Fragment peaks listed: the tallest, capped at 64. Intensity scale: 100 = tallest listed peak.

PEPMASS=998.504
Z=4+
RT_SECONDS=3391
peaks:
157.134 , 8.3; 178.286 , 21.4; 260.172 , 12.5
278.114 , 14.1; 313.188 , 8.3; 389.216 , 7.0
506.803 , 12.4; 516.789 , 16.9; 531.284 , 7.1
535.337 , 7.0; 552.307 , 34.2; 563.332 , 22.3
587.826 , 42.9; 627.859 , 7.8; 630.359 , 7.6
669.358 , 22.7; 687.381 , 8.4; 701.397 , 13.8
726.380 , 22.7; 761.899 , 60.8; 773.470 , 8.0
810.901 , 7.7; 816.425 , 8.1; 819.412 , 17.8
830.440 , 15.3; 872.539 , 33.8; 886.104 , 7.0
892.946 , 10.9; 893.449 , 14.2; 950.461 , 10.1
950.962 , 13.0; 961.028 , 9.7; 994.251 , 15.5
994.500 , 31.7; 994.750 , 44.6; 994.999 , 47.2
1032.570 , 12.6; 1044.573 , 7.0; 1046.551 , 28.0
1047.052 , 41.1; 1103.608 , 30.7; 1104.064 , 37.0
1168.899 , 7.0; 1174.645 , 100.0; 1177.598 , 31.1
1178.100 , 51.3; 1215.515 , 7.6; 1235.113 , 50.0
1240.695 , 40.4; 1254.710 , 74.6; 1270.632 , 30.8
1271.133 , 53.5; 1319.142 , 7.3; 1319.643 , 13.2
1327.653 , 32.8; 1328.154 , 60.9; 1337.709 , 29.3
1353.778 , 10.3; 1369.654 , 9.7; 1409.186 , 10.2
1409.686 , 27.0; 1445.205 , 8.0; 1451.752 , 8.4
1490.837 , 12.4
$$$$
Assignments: 389.216 y3 +E[+14.0157]AR; 630.359 y5 +QL; 701.397 y6 +A; 830.440 y7 +E; 1044.573 y9 +TL; 1254.710 y11 +PL; 627.859 y11 2+; 1353.778 y12 +V; 1490.837 y13 +H; 1046.551 y19 2+; 1104.064 y20 2+ +D; 1177.598 y21 2+ +F; 1235.113 y22 2+ +D; 1270.632 y23 2+ +A; 1327.653 y24 2+ +N; 1409.186 y25 2+ +Y; 313.188 b3 +AIQ; 563.332 b5 +LH; 773.470 b7 +PL; 872.539 b8 +V; 1032.570 b9 +C[+57.0215]; 516.789 b9 2+; 1103.608 b10 +A; 552.307 b10 2+; 1174.645 b11 +A; 587.826 b11 2+; 1337.709 b12 +Y; 669.358 b12 2+; 1451.752 b13 +N; 726.380 b13 2+; 761.899 b14 2+ +A; 819.412 b15 2+ +D; 892.946 b16 2+ +F; 950.461 b17 2+ +D; 1319.142 y24-NH3 2+; 810.901 b15-NH3 2+; 157.134 a2; 535.337 a5; 994.251 prec-NH3 4+; 278.114 int YN; 893.449 b16 2+ 13C; 950.962 b17 2+ 13C; 994.500 prec-NH3 4+ 13C; 994.750 prec-NH3 4+ 13C2; 994.999 prec-NH3 4+ 13C3; 1047.052 y19 2+ 13C; 1178.100 y21 2+ 13C; 1271.133 y23 2+ 13C; 1319.643 y24-NH3 2+ 13C; 1328.154 y24 2+ 13C; 1409.686 y25 2+ 13C
Putative IDs: {"AIQLHPLVC[+57.0215]AAYNADFDGDQMAVHVPLTLEAQLE[+14.0157]AR": "55%", "AIQLHPLVC[+57.0215]AAYNADFDGDQMAVHVPLTLEAQLEAR[+14.0157]": "35%"}
These differ only in where the modification sits.
Protein match: DNA-directed RNA polymerase subunit beta' (rpoC, P0A8T8) | Protein positions: 446-481 | Neutral mass: 3989.987 Da

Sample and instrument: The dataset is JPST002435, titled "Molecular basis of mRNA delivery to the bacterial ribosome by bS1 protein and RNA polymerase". The sample was taken from Escherichia coli. The study examines how the 30S ribosomal subunit is recruited to mRNAs by ribosomal protein bS1 and RNA polymerase, combining cryo-EM, single-molecule fluorescence and whole-cell cross-linking mass spectrometry. These runs are peptide size-exclusion fractions of one cross-linked E. coli sample enriched by RNA polymerase (RpoB) pull-down, each injected once or twice. Conditions of this sample: fraction: peptide SEC fraction 5. Protein digestion was performed with trypsin. Instrument: Orbitrap Fusion Lumos, HCD.